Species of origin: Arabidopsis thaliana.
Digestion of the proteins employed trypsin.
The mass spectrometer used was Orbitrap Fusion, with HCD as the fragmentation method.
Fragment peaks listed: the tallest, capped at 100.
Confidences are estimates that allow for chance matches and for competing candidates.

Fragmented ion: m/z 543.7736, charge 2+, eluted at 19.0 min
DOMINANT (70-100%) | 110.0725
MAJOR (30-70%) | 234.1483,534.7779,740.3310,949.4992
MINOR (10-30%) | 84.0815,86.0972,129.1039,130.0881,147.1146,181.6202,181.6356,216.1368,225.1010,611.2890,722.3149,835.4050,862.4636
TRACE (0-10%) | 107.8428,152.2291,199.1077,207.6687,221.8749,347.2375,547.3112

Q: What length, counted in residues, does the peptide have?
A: The peptide has 10 residues.

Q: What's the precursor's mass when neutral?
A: Take the m/z, subtract 1.00728, multiply what remains by 2, and you get 1085.533 Da.

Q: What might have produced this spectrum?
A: HSESVAELSK
Estimated probability: 99%

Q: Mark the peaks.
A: immonium K-NH3 = 84.08 | immonium L/I = 86.10 | immonium H = 110.07 | y1-H2O = 129.10 | y1-NH3 = 130.09 | y1 = 147.11 | y2-H2O = 216.14 | b2 = 225.10 | y2 = 234.15 | y3 = 347.24 | precursor-H2O++ = 534.78 | y5 = 547.31 | b6 = 611.29 | b7-H2O = 722.31 | b7 = 740.33 | b8-H2O = 835.41 | y8 = 862.46 | y9 = 949.50

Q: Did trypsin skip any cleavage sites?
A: No missed sites.

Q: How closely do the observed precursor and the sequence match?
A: The theoretical m/z is 543.7749, which gives an error of -2.4 ppm.

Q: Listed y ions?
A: y1, y2, y3, y5, y8 and y9.

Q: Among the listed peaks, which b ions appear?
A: b2, b6 and b7.